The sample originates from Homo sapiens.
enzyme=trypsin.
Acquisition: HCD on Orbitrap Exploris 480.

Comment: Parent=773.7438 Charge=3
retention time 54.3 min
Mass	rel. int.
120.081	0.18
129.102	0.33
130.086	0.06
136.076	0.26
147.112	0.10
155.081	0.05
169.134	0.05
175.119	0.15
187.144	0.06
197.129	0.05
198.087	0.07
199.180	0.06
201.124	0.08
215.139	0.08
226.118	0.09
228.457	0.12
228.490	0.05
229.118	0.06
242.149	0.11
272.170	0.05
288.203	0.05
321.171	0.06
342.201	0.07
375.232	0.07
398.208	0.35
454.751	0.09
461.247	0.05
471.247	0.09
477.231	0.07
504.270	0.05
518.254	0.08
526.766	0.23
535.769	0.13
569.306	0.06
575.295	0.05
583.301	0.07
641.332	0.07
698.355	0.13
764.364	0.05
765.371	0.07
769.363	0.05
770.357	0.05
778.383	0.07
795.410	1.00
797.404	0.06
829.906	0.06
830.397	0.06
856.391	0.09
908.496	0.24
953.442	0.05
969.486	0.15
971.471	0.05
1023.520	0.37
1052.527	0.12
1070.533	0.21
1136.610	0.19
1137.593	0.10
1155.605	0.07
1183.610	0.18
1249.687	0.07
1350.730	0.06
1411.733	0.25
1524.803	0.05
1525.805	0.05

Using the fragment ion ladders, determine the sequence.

The precursor at m/z 773.7438, charge 3+, has a neutral mass of 2318.210 Da.

y fragments, read from the C-terminus, starting with one water and one proton (19.018):
y1 175.119: +156.101 = R
y2 288.203: +113.084 = L/I
y3 375.232: +87.029 = S
y4 504.270: +129.038 = E
y5 641.332: +137.062 = H
y6 698.355: +57.023 = G
y7 795.410: +97.055 = P
y8 908.496: +113.086 = L/I
y9 1023.520: +115.024 = D
y10 1136.610: +113.090 = L/I
y11 1249.687: +113.077 = L/I
y12 1350.730: +101.043 = T
How far from the last y ion to MH+? 968.49 = a gap (residues unknown)

b ladder, read from the N-terminal end, beginning with a proton (1.007):
b ion 769.363: +768.356 = a gap (residues unknown)
b ion 856.391: +87.028 = S
b ion 969.486: +113.095 = L/I
b ion 1070.533: +101.047 = T
b ion 1183.610: +113.077 = L/I
b ion 1411.733: +228.123 = a gap that may be D + L/I, or E + V (this step gives no order)
b ion 1524.803: +113.070 = L/I

That gives [gap 768.356]SLTLLDLPGHESLR; these steps do not settle the rest. L = Leu or Ile.

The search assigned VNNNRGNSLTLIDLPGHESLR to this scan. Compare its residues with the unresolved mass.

VNNNRGN weighs 768.363, for the gap of 768.356.
Its calculated mass is 2318.209 Da, and the precursor gives 2318.210.

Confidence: 0.99
Fragment ions: 795.41 y7; 1023.52 y9; 398.21 y7++; 1411.73 b13; 908.50 y8; 526.77 b10-H2O++; 1070.53 b10; 1136.61 y10; 1183.61 b11; 175.12 y1; 969.49 b9; 698.36 y6; 535.77 b10++; 1052.53 b10-H2O; 856.39 b8; 454.75 y8++; 215.14 LT internal; 201.12 SL internal; 583.30 b11-H2O++; 342.20 LID internal; 641.33 y5; 778.38 y7-NH3; 375.23 y3; 1249.69 y11; 321.17 y5++; 187.14 LT-CO internal; 1350.73 y12; 229.12 ID internal; 1525.81 b14 M+1; 504.27 y4; 769.36 b7; 155.08 PG internal; 288.20 y2; 1524.80 b14; 197.13 LT-H2O internal